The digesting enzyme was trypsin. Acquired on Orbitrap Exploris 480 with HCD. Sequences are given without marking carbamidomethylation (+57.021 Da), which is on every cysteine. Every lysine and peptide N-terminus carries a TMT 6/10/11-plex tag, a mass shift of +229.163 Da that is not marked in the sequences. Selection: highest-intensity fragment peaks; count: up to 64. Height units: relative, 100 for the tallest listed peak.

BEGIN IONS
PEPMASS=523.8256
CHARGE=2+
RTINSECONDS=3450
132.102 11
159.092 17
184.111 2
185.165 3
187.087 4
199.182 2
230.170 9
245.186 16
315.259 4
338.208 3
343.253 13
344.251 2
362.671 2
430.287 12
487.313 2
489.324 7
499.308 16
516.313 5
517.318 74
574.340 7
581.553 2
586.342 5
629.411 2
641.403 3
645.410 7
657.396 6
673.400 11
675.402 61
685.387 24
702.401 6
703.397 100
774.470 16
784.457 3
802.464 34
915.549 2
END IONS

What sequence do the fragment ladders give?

Precursor (2+) at m/z 523.8256: neutral mass 1045.637 Da.

Start at 19.018 (water plus a proton) and follow the y series from the C-terminus:
y1 132.102: +113.084 = L/I
y2 245.186: +113.084 = L/I
y3 344.251: +99.065 = V
Spacing between the final y ion and MH+: 702.39 = a gap (residues unknown)

The b-ion series, read from the N-terminus, with a start of 1.007 (one proton):
b1 343.253: +342.246 = L/I with the terminal +229.16
b2 430.287: +87.034 = S
b3 517.318: +87.031 = S
b4 703.397: +186.079 = W
b5 802.464: +99.067 = V
b6 915.549: +113.085 = L/I
Delta mass, final b ion to full peptide (MH+ minus water): 113.08 = L/I

Record: peptide LSSWVLL, matched; mass 1045.637 Da, calculated. These steps cannot tell L from I.

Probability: 99%
Assigned peaks:
y1 132.102
W immonium 159.092
tag ion 230.170
y2 245.186
a1 315.259
b1 343.253
y3 344.251
b2 430.287
a3 489.324
b3-H2O 499.308
b3 517.318
a4 675.402
b4-H2O 685.387
b4 703.397
a5 774.470
b5-H2O 784.457
b5 802.464
b6 915.549